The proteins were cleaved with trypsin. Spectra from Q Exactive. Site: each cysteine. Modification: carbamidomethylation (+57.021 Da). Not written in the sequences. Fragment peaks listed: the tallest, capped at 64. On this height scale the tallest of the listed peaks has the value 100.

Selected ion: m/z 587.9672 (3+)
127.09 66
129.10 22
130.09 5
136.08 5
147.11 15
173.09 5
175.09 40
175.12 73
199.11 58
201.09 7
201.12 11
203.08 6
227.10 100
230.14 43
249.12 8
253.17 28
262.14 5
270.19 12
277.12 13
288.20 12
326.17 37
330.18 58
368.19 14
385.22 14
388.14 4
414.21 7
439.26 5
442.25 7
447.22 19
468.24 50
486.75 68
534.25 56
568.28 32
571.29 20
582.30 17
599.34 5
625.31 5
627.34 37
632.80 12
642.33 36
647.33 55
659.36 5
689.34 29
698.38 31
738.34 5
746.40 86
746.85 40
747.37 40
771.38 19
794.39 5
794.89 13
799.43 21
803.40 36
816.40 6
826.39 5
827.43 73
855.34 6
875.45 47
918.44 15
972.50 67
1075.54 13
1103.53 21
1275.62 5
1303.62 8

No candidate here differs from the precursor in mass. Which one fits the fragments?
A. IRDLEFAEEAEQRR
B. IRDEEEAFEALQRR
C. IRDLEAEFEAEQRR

Option C, IRDLEAEFEAEQRR. Matched ions (b and y): 14 for A, 8 for B and 18 for C.

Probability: 0.99
Ions assigned: b2-NH3++ at 127.09 | EA-CO internal at 173.09 | y1 at 175.12 | EA internal at 201.09 | y3++ at 230.14 | EF-CO internal at 249.12 | b2-NH3 at 253.17 | b2 at 270.19 | EF internal at 277.12 | y5++ at 330.18 | b3-NH3 at 368.19 | b3 at 385.22 | b7++ at 414.21 | y3-NH3 at 442.25 | y7++ at 468.24 | y9++ at 568.28 | y4-NH3 at 571.29 | precursor-NH3+++ at 582.30 | b5 at 627.34 | y10++ at 632.80 | y5-NH3 at 642.33 | y5 at 659.36 | y11++ at 689.34 | b6 at 698.38 | y12-NH3++ at 738.34 | y12++ at 746.85 | y6-NH3 at 771.38 | b13++ at 794.39 | a7 at 799.43 | y13-NH3++ at 816.40 | b7 at 827.43 | y7-NH3 at 918.44 | a9 at 1075.54 | b9 at 1103.53 | a11 at 1275.62 | b11 at 1303.62